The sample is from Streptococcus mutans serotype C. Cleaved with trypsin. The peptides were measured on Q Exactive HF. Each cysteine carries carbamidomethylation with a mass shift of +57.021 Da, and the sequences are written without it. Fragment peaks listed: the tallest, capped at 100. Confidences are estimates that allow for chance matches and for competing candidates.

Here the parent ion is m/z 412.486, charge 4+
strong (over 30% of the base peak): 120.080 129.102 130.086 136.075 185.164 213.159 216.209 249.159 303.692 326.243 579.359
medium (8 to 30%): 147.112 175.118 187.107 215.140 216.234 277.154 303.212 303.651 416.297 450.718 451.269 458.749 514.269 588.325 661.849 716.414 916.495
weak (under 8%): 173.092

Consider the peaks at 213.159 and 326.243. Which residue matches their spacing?
Gap of 113.084 observed, consistent with residue mass 113.084 for leucine or isoleucine (L/I).

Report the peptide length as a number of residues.
A total of 13 residues.

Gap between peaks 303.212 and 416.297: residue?
The gap is 113.085, which matches leucine or isoleucine (L/I), residue mass 113.084.

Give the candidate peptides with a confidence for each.
VLLYLEAEHYLRK - firm, 99%

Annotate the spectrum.
y1-18 129.102; y1-17 130.086; immonium Y 136.075; y1 147.112; a2 185.164; b2 213.159; LY-28 internal 249.159; LY internal 277.154; y2 303.212; b3 326.243; y3 416.297; y7^2 458.749; y8-18^2 514.269; y4 579.359; y5 716.414; y7 916.495

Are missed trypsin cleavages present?
The peptide has 1, after R12.